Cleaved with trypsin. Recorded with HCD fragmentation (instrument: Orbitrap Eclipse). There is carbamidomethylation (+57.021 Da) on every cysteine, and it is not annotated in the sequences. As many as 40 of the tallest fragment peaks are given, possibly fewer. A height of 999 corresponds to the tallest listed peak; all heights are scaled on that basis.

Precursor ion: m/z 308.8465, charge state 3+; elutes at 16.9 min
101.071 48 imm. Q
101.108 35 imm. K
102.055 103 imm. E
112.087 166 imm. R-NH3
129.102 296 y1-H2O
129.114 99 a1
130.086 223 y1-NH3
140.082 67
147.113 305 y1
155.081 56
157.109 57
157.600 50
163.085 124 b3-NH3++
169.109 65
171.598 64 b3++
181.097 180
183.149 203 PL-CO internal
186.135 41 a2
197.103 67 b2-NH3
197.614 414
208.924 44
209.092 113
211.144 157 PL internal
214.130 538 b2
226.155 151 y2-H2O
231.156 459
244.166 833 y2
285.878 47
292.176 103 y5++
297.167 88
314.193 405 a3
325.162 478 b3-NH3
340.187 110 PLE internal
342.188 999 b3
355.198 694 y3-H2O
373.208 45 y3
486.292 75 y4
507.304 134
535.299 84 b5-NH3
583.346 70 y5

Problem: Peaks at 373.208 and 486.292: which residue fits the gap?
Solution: Gap: 113.084 | Match: leucine or isoleucine (L/I) | Residue mass: 113.084

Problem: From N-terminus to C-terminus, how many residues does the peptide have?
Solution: It contains 8 residues.

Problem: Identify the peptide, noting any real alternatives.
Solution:
* RGQPLEPK, probability 0.99

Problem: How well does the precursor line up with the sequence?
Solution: Against the calculated m/z of 308.8469, the error is -1.3 ppm.

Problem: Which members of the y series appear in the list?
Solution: y1, y2, y3, y4 and y5.